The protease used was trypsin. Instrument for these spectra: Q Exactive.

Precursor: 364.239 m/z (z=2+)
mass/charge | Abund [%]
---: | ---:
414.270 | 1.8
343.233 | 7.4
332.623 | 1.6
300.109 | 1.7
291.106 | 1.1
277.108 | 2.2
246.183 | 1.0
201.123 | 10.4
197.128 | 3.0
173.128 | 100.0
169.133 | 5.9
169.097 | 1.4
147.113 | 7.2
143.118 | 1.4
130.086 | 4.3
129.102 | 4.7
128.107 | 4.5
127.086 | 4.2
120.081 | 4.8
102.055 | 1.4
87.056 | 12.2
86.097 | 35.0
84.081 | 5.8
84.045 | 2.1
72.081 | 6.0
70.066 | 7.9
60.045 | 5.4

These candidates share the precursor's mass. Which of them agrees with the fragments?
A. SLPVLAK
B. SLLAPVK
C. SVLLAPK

B - SLLAPVK. Matched b and y ions stand at 2 for A, 5 for B and 1 for C.

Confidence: 99%
What each peak is:
* 173.128 = a2
* 86.097 = immonium L/I
* 201.123 = b2
* 70.066 = immonium P
* 343.233 = y3
* 147.113 = y1
* 72.081 = immonium V
* 169.133 = int(PV-CO)
* 84.081 = immonium K-NH3
* 60.045 = a1
* 129.102 = y1-H2O
* 130.086 = y1-NH3
* 197.128 = int(PV)
* 414.270 = y4
* 169.097 = int(AP)
* 246.183 = y2